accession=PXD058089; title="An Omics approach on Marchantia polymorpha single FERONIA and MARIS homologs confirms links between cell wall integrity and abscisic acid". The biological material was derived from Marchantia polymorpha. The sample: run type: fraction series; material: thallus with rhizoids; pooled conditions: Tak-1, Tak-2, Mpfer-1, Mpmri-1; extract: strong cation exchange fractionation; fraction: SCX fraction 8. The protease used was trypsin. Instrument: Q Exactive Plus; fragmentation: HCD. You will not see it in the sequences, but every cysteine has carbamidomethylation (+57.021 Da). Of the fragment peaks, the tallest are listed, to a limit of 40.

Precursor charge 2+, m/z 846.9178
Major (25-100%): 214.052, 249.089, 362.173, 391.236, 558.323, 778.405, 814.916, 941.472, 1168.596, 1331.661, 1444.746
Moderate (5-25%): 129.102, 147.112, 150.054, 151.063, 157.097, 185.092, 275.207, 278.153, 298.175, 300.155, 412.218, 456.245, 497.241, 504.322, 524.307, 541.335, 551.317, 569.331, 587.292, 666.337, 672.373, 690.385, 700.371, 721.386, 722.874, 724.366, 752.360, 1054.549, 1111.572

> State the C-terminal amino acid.
Lysine, K.

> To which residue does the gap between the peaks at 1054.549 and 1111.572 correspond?
Here the gap is 57.023, a match for glycine (G) with its residue mass of 57.021.

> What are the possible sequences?
TM[+15.9949]LYGGIYGYPADKK
Assignment confidence: high
Other possibilities: none in contention

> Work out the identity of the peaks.
147.112 (y(1)); 275.207 (y(2)); 558.323 (y(5)); 721.386 (y(6)); 778.405 (y(7)); 941.472 (y(8)); 1054.549 (y(9)); 1111.572 (y(10)); 1168.596 (y(11)); 1331.661 (y(12)); 666.337 (y(12)^2); 1444.746 (y(13)); 722.874 (y(13)^2); 249.089 (b(2)); 362.173 (b(3)); 752.360 (b(7)); 129.102 (y(1)-H2O); 185.092 (b(2)-CH4SO); 298.175 (b(3)-CH4SO); 724.366 (a(7)); 814.916 (precursor-CH4SO^2); 412.218 (internal-PADK); 497.241 (internal-IYGY)